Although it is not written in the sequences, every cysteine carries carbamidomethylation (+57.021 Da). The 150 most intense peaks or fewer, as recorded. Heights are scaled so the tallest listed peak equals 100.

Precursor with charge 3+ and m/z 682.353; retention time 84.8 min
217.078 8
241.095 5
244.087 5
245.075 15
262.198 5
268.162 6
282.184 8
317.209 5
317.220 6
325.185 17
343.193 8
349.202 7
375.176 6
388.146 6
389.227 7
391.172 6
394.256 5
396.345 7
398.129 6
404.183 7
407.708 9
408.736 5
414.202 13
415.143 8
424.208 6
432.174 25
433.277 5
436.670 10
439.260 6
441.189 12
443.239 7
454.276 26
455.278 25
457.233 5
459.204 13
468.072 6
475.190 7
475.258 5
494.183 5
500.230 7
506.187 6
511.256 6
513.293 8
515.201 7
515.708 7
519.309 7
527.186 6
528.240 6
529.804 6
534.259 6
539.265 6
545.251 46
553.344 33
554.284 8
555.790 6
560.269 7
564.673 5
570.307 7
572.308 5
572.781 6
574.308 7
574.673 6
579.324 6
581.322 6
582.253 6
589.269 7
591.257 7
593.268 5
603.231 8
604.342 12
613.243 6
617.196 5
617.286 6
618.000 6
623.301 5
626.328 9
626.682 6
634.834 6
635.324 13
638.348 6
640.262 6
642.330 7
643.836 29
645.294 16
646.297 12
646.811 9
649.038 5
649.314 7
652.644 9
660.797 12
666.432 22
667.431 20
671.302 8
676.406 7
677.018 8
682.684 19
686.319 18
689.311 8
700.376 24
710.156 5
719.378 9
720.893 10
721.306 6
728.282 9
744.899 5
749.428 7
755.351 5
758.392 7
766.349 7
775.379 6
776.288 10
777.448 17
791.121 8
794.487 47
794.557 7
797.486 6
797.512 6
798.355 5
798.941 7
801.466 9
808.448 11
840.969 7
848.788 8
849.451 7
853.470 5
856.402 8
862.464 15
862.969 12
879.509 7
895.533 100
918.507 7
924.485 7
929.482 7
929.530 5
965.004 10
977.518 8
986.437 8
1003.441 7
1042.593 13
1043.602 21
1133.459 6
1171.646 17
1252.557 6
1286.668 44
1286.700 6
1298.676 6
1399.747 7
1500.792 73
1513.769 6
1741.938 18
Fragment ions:
| m/z | ion |
|---|---|
| 245.075 | int DE |
| 317.220 | y3 |
| 389.227 | y7-NH3 2+ |
| 415.143 | b4-NH3 |
| 432.174 | b4 |
| 439.260 | y8-H2O 2+ |
| 454.276 | y4 |
| 459.204 | int TLDE |
| 513.293 | y9-NH3 2+ |
| 545.251 | b5 |
| 553.344 | y5 |
| 581.322 | y15 3+ |
| 634.834 | y11-H2O 2+ |
| 635.324 | y11-NH3 2+ |
| 643.836 | y11 2+ |
| 666.432 | y6 |
| 700.376 | y12 2+ |
| 777.448 | y7-NH3 |
| 794.487 | y7 |
| 798.941 | y14-NH3 2+ |
| 856.402 | b8-H2O |
| 862.464 | y15-H2O 2+ |
| 862.969 | y15-H2O 2+ M+1 |
| 895.533 | y8 |
| 986.437 | b9-NH3 |
| 1003.441 | b9 |
| 1042.593 | y9 |
| 1171.646 | y10 |
| 1286.668 | y11 |
| 1399.747 | y12 |
| 1500.792 | y13 |
| 1741.938 | y15 |
Candidates, best first:
* TSDQLTLDEFTQIVHGLK - 99%
PTMs: none; Chemical formula: C90H145N23O31; Calculated mass: 2044.0477 Da; Intensity explained: 43%; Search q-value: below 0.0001; Protein: Lymphocyte cytosolic protein 1 (L-plastin) (lcp1, A0A8D0D664); Residues the ladder does not order: T1-D3, G16-K18

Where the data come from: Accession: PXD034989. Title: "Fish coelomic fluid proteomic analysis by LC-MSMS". Protease used: trypsin. Run on timsTOF Pro.